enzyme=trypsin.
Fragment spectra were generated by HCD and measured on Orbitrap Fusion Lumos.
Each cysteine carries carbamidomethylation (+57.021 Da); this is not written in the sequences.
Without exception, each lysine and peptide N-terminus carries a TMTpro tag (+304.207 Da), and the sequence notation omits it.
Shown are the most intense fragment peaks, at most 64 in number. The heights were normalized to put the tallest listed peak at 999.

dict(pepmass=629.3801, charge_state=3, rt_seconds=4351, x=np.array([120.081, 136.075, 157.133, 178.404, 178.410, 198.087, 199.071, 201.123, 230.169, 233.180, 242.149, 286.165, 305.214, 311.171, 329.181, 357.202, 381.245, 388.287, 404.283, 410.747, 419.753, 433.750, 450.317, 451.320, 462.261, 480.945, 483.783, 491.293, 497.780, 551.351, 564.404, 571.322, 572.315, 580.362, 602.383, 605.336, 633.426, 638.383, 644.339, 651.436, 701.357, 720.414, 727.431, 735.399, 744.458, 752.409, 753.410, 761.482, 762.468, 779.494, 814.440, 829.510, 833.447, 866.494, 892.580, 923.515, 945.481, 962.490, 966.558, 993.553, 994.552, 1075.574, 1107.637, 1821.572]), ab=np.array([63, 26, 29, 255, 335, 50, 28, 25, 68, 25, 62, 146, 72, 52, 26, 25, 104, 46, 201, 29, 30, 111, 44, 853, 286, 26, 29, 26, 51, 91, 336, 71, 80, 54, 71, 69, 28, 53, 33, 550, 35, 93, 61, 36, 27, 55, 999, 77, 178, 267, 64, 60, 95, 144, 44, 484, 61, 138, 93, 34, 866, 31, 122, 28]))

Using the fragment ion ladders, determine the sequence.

The 3+ precursor at m/z 629.3801 corresponds to a neutral mass of 1885.118 Da.

y series, C-terminal residue first, counted from water plus a proton (19.018):
y1 451.320: +432.302 = K(+304.21)
y2 564.404: +113.084 = L/I
y3 651.436: +87.032 = S
y4 779.494: +128.058 = Q
y5 892.580: +113.086 = L/I
Beyond the last y ion, up to the whole peptide (MH+): 993.55 = a gap (residues unknown)

b ladder (N-terminus first), start = proton (1.007):
b1 404.283: +403.276 = V with the terminal +304.21
b2 551.351: +147.068 = F
b3 638.383: +87.032 = S
b4 753.410: +115.027 = D
b5 866.494: +113.084 = L/I
b6 923.515: +57.021 = G
b7 994.552: +71.037 = A
b8 1107.637: +113.085 = L/I

Matched peptide: VFSDIGAIQSLK. Calculated mass: 1885.117 Da. Caveat: nothing in these steps tells L from I.

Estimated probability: 99%
Peak assignments: 451.320 y1; 564.404 y2; 651.436 y3; 779.494 y4; 892.580 y5; 404.283 b1; 551.351 b2; 638.383 b3; 753.410 b4; 866.494 b5; 923.515 b6; 994.552 b7; 1107.637 b8; 633.426 y3-H2O; 761.482 y4-H2O; 762.468 y4-NH3; 381.245 y4-H2O(2+); 735.399 b4-H2O; 966.558 a7; 201.123 internal SL; 242.149 internal IQ; 311.171 internal IQS-H2O; 329.181 internal IQS; 120.081 imm F; 305.214 cleaved tag